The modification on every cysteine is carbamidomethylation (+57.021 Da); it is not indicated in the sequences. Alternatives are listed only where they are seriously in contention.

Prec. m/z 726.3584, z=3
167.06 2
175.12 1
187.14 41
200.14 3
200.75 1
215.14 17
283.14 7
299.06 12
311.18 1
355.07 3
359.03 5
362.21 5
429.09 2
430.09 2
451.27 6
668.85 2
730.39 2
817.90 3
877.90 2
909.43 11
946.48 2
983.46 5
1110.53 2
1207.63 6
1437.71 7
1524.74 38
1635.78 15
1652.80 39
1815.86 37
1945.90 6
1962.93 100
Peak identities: 175.12 = y1, 451.27 = y3, 1207.63 = y10, 1437.71 = y12, 1524.74 = y13, 1652.80 = y14, 1815.86 = y15, 1962.93 = y16, 215.14 = b2, 362.21 = b3, 1635.78 = y14-NH3, 817.90 = y14-H2O^2+, 1945.90 = y16-NH3, 187.14 = a2
Ranking:
- TIFYQSTENGSINRDLYR (confidence 70%)
- TIFYQSTENGSINRDIYR (confidence 20%)
These differ only by I and L, which have the same mass.
Measured neutral mass: 2176.053 Da

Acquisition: Species: Flavobacterium johnsoniae. Conditions of this sample: strain: CJ1827 (streptomycin-resistant derivative of ATCC 17061); material: cell lysate; medium: Casitone Yeast Extract (CYE); extract: anti-GFP co-immunoprecipitation after DSSO cross-linking. Cleaved with trypsin. The instrument used was Q Exactive Plus. Fragments with a clear isotope pattern were recalculated as singly charged ions.